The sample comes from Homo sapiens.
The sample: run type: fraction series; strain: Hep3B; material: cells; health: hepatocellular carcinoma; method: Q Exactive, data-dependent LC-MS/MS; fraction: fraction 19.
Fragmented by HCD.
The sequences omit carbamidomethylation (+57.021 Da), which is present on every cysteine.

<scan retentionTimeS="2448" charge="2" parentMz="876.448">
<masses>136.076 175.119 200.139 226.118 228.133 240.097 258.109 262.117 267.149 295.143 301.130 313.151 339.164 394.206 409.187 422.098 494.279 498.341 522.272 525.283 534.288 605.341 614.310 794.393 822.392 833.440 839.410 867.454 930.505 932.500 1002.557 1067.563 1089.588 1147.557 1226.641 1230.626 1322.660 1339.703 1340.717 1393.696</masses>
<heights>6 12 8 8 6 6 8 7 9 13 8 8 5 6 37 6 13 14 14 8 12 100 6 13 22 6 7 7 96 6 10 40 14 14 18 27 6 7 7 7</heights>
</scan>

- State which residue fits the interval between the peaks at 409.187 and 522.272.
  Gap 113.085: leucine or isoleucine (L/I), residue mass 113.084.

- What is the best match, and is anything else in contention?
  * FFNIYHPLDPVAYR [0.99]

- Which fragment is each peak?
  {"immonium Y": 136.076, "y1+": 175.119, "NI-CO internal": 200.139, "NI internal": 228.133, "FN internal": 262.117, "a2+": 267.149, "b2+": 295.143, "YH internal": 301.130, "b3+": 409.187, "a4+": 494.279, "b4+": 522.272, "y9-H2O++": 525.283, "y9++": 534.288, "y5+": 605.341, "a6+": 794.393, "b6+": 822.392, "y8+": 930.505, "y9+": 1067.563, "b9+": 1147.557, "y10+": 1230.626}

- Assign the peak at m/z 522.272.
  The peak at m/z 522.272 is assigned to b4+, which represents the first 4 residues (FFNI), charge 1+.

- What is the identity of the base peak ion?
  m/z 605.341, ion y5+, the last 5 residues (PVAYR), charge 1+.